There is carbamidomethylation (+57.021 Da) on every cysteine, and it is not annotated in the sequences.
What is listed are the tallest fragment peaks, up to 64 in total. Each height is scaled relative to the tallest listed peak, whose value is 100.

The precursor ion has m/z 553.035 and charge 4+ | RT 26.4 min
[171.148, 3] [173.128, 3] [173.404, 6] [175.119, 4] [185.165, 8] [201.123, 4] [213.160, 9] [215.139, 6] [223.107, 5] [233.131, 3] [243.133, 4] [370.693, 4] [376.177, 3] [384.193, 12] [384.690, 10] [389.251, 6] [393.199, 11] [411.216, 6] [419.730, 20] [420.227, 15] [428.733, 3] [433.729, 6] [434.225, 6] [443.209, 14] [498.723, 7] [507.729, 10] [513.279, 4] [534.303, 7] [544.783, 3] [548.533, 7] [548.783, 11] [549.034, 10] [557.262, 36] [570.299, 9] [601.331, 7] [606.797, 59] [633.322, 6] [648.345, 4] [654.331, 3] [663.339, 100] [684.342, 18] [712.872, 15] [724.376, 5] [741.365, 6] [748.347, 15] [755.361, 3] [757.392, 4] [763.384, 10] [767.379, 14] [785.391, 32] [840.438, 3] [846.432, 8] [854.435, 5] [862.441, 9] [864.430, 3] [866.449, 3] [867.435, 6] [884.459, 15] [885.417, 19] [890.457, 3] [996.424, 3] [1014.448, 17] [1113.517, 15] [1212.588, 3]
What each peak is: 175.119: y1, 389.251: y3, 633.322: y5, 748.347: y6, 443.209: y7++, 1014.448: y8, 507.729: y8++, 1113.517: y9, 557.262: y9++, 1212.588: y10, 606.797: y10++, 663.339: y11++, 712.872: y12++, 513.279: b4, 570.299: b5, 684.342: b6, 785.391: b7, 393.199: b7++, 884.459: b8, 498.723: y8-H2O++, 654.331: y11-H2O++, 767.379: b7-H2O, 384.193: b7-H2O++, 384.690: b7-NH3++, 866.449: b8-H2O, 867.435: b8-NH3, 433.729: b8-H2O++, 757.392: a7, 548.533: precursor-H2O++++, 548.783: precursor-NH3++++, 173.128: int TV-CO, 185.165: int VI-CO, 201.123: int TV, 213.160: int VI, 215.139: int TI, 549.034: precursor-NH3++++ iso1
Sequence: LRDQGNTVIVVEHDEDTIR
Chance of being right: 99%
PTMs: none
Formula: C92H153N29O34
Monoisotopic mass: 2208.1135 Da
Share of listed intensity explained: 75%
Bonds covered: 13 of 18
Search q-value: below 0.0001
Protein: UvrABC system protein A (uvrA, A0A0D8FX64)
Position in protein: 539-557
Species: Ferrimicrobium acidiphilum
Order not fixed by the main ion series: L1-Q4, E15-D16, T17-I18

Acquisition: Species sampled: Ferrimicrobium acidiphilum DSM 19497. Experimental condition: strain: DSM 19497; material: cells. The digestion used trypsin. Setup: Orbitrap Fusion, HCD.